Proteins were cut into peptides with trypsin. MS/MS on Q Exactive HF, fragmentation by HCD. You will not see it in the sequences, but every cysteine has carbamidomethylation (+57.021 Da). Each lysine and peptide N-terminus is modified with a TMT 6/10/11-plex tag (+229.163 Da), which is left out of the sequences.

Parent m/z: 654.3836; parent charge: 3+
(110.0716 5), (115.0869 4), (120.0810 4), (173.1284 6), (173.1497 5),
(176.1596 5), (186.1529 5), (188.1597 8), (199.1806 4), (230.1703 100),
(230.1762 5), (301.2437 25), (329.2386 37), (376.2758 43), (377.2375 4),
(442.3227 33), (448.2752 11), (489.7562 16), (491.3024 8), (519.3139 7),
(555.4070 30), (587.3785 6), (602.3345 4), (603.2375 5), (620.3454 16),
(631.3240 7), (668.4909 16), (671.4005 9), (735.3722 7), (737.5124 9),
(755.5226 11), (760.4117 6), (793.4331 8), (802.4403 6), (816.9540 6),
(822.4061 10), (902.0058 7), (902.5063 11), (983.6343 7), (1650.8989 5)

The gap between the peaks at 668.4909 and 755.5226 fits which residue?
The gap amounts to 87.0317; the matching residue is serine (S) at residue mass 87.0320.

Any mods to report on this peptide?
Negative.

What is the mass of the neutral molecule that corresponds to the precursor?
A neutral mass of 1960.129 Da follows from (m/z − 1.00728) × 3.

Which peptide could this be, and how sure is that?
VIILSLDRSDEDK
Est. probability: 0.99

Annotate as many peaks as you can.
[(230.1703, "whole tag"), (301.2437, "a1+"), (329.2386, "b1+"), (376.2758, "y1+"), (442.3227, "b2+"), (489.7562, "y6++"), (491.3024, "y2+"), (555.4070, "b3+"), (602.3345, "y3-H2O+"), (620.3454, "y3+"), (668.4909, "b4+"), (671.4005, "b10++"), (735.3722, "y4+"), (737.5124, "b5-H2O+"), (755.5226, "b5+"), (760.4117, "y11++"), (793.4331, "b12++"), (816.9540, "y12++"), (822.4061, "y5+"), (983.6343, "b7+")]

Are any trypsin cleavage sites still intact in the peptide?
After R8; 1 in total.

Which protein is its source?
Eukaryotic translation initiation factor 4 gamma 2 (EIF4G2, P78344), residues 585 to 597.

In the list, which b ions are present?
b1, b2, b3, b4, b5, b7, b10 and b12.

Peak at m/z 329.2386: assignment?
m/z 329.2386 is identified as b1+, representing the first residue (V), charge 1+.